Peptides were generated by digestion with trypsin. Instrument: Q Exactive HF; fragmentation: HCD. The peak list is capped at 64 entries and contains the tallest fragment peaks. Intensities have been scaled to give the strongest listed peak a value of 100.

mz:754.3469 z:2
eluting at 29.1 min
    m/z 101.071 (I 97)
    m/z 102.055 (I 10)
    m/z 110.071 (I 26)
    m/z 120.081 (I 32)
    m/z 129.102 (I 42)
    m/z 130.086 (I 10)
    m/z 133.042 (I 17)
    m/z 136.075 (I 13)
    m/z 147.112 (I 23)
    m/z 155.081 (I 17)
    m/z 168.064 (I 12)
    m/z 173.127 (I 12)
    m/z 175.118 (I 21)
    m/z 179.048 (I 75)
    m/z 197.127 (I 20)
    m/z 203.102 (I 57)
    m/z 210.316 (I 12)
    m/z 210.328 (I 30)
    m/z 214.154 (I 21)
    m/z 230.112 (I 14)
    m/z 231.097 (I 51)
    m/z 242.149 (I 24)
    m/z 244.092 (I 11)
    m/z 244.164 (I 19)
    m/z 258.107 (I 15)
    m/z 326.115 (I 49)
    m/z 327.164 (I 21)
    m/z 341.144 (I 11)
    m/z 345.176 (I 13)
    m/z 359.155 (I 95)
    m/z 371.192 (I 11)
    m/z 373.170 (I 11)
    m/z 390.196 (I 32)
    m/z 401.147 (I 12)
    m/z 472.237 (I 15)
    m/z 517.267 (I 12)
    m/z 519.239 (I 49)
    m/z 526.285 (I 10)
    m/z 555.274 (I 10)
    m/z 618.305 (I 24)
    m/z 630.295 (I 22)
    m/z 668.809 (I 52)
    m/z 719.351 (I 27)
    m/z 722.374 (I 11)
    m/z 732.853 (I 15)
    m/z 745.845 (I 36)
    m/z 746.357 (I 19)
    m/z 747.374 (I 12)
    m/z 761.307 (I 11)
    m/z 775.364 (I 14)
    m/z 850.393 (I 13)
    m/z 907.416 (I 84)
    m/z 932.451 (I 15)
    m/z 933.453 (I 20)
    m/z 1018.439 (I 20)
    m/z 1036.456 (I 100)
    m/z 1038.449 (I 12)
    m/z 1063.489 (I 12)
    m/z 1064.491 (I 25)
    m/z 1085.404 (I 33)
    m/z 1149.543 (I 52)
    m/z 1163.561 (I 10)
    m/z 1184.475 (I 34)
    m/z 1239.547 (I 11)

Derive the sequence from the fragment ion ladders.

The precursor sits at m/z 754.3469 with charge 2+, so the neutral mass is 1506.679 Da.

y ions, from the C-terminus, starting at water plus a proton (19.018):
y1 147.112: +128.094 = K
y3 390.196: +243.084 = tentatively D + Q, or E + N, or G + W, order unknown
y4 519.239: +129.043 = E
y5 618.305: +99.066 = V
y6 719.351: +101.046 = T
y7 850.393: +131.042 = M
y8 907.416: +57.023 = G
y9 1036.456: +129.040 = E
y10 1149.543: +113.087 = L/I
Mass difference, last y ion to MH+: 358.14 = an unresolved gap

The b series is read from the N-terminus and starts from a proton (1.007):
b2 231.097: +230.090 = tentatively E + T, or M + V, order unknown
b3 359.155: +128.058 = Q
b4 472.237: +113.082 = L/I

Together the steps give {230.090}QLEGMTVE{243.084}K, with each open stretch written as its mass. Mass does not tell L from I, so L stands for either.

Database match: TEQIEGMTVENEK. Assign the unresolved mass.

230.090: TE, 230.090 by calculation
243.084: NE, 243.086 by calculation
Its calculated mass is 1506.687 Da, and the precursor gives 1506.679.

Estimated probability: 99%
Marked peaks:
101.071	immonium Q
102.055	immonium E
129.102	y1-H2O
130.086	y1-NH3
147.112	y1
203.102	a2
214.154	QI-CO internal
230.112	EQ-CO internal
231.097	b2
242.149	QI internal
244.092	EN internal
258.107	EQ internal
341.144	b3-H2O
359.155	b3
371.192	EQI internal
373.170	y3-NH3
390.196	y3
472.237	b4
519.239	y4
618.305	y5
630.295	y11-H2O^2+
719.351	y6
850.393	y7
907.416	y8
1018.439	y9-H2O
1036.456	y9
1149.543	y10